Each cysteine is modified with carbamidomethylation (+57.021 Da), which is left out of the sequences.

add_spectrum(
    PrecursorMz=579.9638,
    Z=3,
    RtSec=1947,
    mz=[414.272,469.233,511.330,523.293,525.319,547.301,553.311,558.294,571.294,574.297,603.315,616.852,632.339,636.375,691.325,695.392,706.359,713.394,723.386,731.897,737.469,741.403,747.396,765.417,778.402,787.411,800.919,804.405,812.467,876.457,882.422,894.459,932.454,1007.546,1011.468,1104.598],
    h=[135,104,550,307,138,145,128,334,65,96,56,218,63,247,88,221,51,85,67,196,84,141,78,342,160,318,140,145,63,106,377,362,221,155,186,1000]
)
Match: M(ox)QTEKPLEELYNVK 0.99
Error: +2.3 ppm; Termini: one end was not made by the enzyme; Order taken from the database: M1-Q2, T3-E4, Y11-K14
Assigned peaks: 523.293 = y4; 636.375 = y5; 765.417 = y6; 894.459 = y7; 1007.546 = y8; 1104.598 = y9; 616.852 = y10(2+); 731.897 = y12(2+); 876.457 = y7-H2O; 723.386 = y12-NH3(2+); 787.411 = y13-NH3(2+); 469.233 = internal-PLEE

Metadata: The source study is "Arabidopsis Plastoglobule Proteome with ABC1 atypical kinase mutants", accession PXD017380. The material is from Arabidopsis thaliana. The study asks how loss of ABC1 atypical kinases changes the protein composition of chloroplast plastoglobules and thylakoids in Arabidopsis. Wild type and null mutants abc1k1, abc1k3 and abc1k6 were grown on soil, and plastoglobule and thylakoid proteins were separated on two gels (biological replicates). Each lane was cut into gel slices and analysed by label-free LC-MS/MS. Conditions of this sample: strain: Col-0; time: 2.5 weeks growth; medium: soil, 16 hour photoperiod. The peptides come from proteins digested with trypsin. Data were collected on Q Exactive.